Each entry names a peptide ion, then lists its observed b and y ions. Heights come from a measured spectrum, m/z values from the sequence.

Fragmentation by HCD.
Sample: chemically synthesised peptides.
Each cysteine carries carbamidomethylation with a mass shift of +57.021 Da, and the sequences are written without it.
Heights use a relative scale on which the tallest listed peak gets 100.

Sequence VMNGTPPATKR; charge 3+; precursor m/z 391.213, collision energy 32
175.119 [20.0] "y1"
231.116 [7.0] "b2"
286.679 [18.0] "y5 2+"
303.214 [2.0] "y2"
335.206 [71.0] "y6 2+"
385.730 [2.0] "y7 2+"
404.262 [6.0] "y3"
475.299 [10.0] "y4"
572.352 [61.0] "y5"
669.404 [100.0] "y6"
770.452 [3.0] "y7"
827.473 [8.0] "y8"
941.516 [2.0] "y9"

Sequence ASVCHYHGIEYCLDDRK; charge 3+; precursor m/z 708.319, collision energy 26
147.113 [13.0] "y1"
159.076 [12.0] "b2"
303.214 [36.0] "y2"
403.695 [11.0] "y6 2+"
418.175 [5.0] "b4"
418.241 [42.0] "y3"
428.182 [15.0] "b7 2+"
456.693 [37.0] "b8 2+"
485.227 [32.0] "y7 2+"
513.235 [37.0] "b9 2+"
533.268 [26.0] "y4"
549.748 [12.0] "y8 2+"
555.234 [11.0] "b5"
577.756 [100.0] "b10 2+"
634.801 [22.0] "y10 2+"
646.352 [33.0] "y5"
659.288 [36.0] "b11 2+"
703.330 [40.0] "y11 2+"
718.298 [12.0] "b6"
739.303 [30.0] "b12 2+"
784.862 [37.0] "y12 2+"
795.845 [6.0] "b13 2+"
806.383 [43.0] "y6"
853.391 [86.0] "y13 2+"
855.357 [16.0] "b7"
910.872 [29.0] "b15 2+"
912.378 [6.0] "b8"
933.406 [74.0] "y14 2+"
969.446 [41.0] "y7"
982.941 [26.0] "y15 2+"
1025.462 [11.0] "b9"
1026.457 [12.0] "y16 2+"
1098.488 [41.0] "y8"
1154.505 [19.0] "b10"
1268.594 [16.0] "y10"

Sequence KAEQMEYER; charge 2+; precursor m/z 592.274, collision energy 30
175.119 [27.0] "y1"
200.139 [12.0] "b2"
329.182 [11.0] "b3"
467.225 [19.0] "y3"
588.281 [3.0] "b5"
596.267 [24.0] "y4"
727.308 [33.0] "y5"
855.367 [35.0] "y6"
880.387 [3.0] "b7"
984.409 [70.0] "y7"
1009.430 [4.0] "b8"
1055.446 [100.0] "y8"

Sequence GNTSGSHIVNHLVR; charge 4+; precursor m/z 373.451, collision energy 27
172.072 [42.8] "b2"
175.119 [21.4] "y1"
262.669 [50.0] "y4 2+"
274.187 [85.7] "y2"
319.690 [28.6] "y5 2+"
329.866 [35.7] "y8 3+"
358.877 [21.4] "y9 3+"
369.224 [35.7] "y6 2+"
377.884 [78.6] "y10 3+"
387.271 [100.0] "y3"
406.895 [85.7] "y11 3+"
425.767 [50.0] "y7 2+"
440.577 [21.4] "y12 3+"
494.296 [42.8] "y8 2+"
524.330 [28.6] "y4"
537.812 [21.4] "y9 2+"
566.323 [50.0] "y10 2+"
609.839 [42.8] "y11 2+"
638.373 [35.7] "y5"
737.442 [50.0] "y6"
850.526 [21.4] "y7"

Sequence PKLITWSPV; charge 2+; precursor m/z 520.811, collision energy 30
118.086 [1.0] "y1"
215.139 [100.0] "y2"
226.155 [7.0] "b2"
302.171 [17.0] "y3"
339.239 [5.0] "b3"
413.745 [1.0] "b7 2+"
452.323 [7.0] "b4"
462.271 [2.0] "b8 2+"
488.250 [2.0] "y4"
553.371 [2.0] "b5"
589.298 [1.0] "y5"
739.450 [6.0] "b6"
826.482 [24.0] "b7"

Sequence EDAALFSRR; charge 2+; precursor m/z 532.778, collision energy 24
175.119 [7.0] "y1"
245.077 [2.0] "b2"
316.114 [3.0] "b3"
387.151 [3.0] "b4"
410.743 [100.0] "y7 2+"
418.252 [1.0] "y3"
468.257 [14.0] "y8 2+"
500.235 [1.0] "b5"
565.320 [3.0] "y4"
890.437 [6.0] "b8"

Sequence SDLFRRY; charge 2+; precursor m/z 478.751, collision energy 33
182.081 [7.0] "y1"
203.066 [15.0] "b2"
316.150 [6.0] "b3"
338.182 [6.0] "y2"
377.722 [100.0] "y5 2+"
388.214 [7.0] "b6 2+"
435.235 [3.0] "y6 2+"
619.320 [4.0] "b5"

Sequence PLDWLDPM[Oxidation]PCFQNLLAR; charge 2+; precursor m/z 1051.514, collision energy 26
175.119 [7.0] "y1"
211.144 [4.0] "b2"
246.156 [8.0] "y2"
326.171 [32.0] "b3"
359.240 [7.0] "y3"
472.324 [3.0] "y4"
512.250 [27.0] "b4"
586.367 [5.0] "y5"
625.334 [26.0] "b5"
681.836 [14.0] "y11 2+"
714.426 [5.0] "y6"
739.350 [4.0] "y12 2+"
740.361 [100.0] "b6"
837.414 [1.0] "b7"
861.494 [3.0] "y7"
888.932 [4.0] "y14 2+"
946.445 [1.0] "y15 2+"
984.450 [12.0] "b8"
1021.525 [1.0] "y8"
1118.578 [34.0] "y9"
1265.613 [2.0] "y10"
1362.666 [61.0] "y11"
1477.693 [16.0] "y12"
1590.777 [3.0] "y13"